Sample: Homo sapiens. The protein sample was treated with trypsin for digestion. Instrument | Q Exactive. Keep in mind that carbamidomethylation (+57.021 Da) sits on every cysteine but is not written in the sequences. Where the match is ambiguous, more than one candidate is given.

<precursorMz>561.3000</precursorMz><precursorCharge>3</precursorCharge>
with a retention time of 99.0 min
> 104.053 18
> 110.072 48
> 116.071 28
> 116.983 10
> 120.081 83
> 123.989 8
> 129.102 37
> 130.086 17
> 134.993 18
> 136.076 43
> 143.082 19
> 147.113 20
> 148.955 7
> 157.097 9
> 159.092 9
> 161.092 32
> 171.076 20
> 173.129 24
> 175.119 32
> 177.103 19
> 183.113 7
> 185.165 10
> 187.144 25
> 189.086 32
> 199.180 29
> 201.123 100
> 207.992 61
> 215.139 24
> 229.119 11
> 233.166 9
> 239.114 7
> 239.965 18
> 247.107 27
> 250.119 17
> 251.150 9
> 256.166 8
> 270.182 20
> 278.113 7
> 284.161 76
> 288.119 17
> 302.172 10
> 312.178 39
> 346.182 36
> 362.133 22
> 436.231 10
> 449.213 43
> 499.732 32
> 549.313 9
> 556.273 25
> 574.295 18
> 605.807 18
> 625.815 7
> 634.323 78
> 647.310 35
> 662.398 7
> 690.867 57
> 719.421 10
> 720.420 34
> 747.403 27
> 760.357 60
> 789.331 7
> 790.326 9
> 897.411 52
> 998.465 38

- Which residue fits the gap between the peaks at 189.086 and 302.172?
  The gap equals 113.086 and corresponds to leucine or isoleucine (L/I), which has a residue mass of 113.084.

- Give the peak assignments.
  imm(H) (110.072), internal-GV-CO (129.102), internal-GV (157.097), a2 (161.092), b2-H2O (171.076), y1 (175.119), internal-TL-CO (187.144), b2 (189.086), internal-LD-CO (201.123), internal-TL (215.139), internal-LD (229.119), internal-TH (239.114), internal-LGV (270.182), b3-H2O (284.161), b3 (302.172), y3 (346.182), y8++ (449.213), y9++ (499.732), y10++ (556.273), y5 (574.295), y11++ (605.807), y12-NH3++ (625.815), y12++ (634.323), y13++ (690.867), y14++ (747.403), y7 (760.357), y8 (897.411), y9 (998.465)

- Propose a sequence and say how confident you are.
  1. STLLGVLTHGELDNGR (high, 99%)

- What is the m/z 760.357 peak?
  m/z 760.357: y7, the last 7 residues (GELDNGR), charge 1+.

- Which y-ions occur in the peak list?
  y1, y3, y5, y7, y8, y9, y10, y11, y12, y13 and y14.